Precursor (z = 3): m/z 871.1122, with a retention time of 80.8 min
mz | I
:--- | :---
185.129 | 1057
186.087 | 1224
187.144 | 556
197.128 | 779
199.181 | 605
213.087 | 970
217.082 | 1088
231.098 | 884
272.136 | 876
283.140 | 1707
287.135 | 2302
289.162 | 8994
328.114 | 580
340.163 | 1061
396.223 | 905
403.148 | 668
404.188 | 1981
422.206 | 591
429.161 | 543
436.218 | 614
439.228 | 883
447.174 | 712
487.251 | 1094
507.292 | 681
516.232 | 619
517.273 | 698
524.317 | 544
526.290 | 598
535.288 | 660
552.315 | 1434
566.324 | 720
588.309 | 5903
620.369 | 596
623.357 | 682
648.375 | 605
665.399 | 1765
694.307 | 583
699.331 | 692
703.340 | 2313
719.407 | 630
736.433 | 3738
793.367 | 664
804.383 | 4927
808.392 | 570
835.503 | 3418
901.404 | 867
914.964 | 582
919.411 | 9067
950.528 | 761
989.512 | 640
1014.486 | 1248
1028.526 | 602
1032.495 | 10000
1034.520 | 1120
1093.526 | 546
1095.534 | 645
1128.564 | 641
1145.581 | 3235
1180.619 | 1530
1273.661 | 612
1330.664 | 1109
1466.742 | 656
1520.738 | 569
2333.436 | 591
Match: VGPGQILAVDTETGQILDTDAIDNR
Est. probability: 99%
Molecular formula: C110H183N31O42 | Theoretical neutral mass: 2610.3137 Da | Error: +0.4 ppm | Explained intensity: 83% | Cleavages seen: 17 of 24 | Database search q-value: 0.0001 | Order not fixed by the main ion series: V1-Q5, T11-E12, G14-Q15, N24-R25
Assignments: int. LA = 185.129, int. GQ = 186.087, int. TE-18 = 213.087, int. DT = 217.082, int. TE = 231.098, y2-17 = 272.136, int. PGQ = 283.140, int. TGQ = 287.135, y2 = 289.162, int. GPGQ = 340.163, int. PGQI = 396.223, int. DTDA = 403.148, y3 = 404.188, b5-17 = 422.206, b5 = 439.228, int. DTET = 447.174, y4 = 517.273, a6 = 524.317, b6-17 = 535.288, b6 = 552.315, y5 = 588.309, b7-17 = 648.375, b7 = 665.399, y6 = 703.340, b8-17 = 719.407, b8 = 736.433, y7 = 804.383, b9 = 835.503, y8-18 = 901.404, y8 = 919.411, b10 = 950.528, y9-18 = 1014.486, y9 = 1032.495, y10-17 = 1128.564, y10 = 1145.581, b12 = 1180.619, y12 = 1330.664, b15 = 1466.742

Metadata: The enzyme used for digestion was trypsin. Instrument: Q Exactive (fragmentation by HCD).